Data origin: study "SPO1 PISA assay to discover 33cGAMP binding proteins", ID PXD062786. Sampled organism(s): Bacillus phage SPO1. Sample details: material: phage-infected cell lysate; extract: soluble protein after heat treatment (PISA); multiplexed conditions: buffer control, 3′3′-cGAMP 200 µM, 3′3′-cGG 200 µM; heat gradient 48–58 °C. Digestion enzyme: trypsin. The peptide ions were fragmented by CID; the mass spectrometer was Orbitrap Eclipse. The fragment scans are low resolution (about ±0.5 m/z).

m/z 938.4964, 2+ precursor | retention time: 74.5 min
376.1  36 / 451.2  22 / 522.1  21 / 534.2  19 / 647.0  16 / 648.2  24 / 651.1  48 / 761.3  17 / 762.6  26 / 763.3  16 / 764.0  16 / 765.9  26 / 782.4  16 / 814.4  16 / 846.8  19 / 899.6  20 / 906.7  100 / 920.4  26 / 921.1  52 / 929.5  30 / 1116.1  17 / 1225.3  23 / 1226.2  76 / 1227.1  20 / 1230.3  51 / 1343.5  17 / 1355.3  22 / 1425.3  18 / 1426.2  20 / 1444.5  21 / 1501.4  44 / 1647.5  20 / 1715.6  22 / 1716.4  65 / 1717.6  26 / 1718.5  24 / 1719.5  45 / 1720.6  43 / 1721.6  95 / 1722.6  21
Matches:
1. (+304.21)-AGTINGYEDEAK(+304.21): 98%
Formula: C69[13C]14H132N16[15N]4O28
Cleavages seen: 7 of 11
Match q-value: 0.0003
Taxon: Bacillus phage
Observed mass: 1874.978 Da
Fragment annotation: 651.1 [y3]; 376.1 [b1]; 929.5 [prec-H2O++]; 1225.3 [b9]; 451.2 [y1]; 522.1 [y2]; 534.2 [b3]; 1425.3 [b11]; 761.3 [b5]; 647.0 [b4]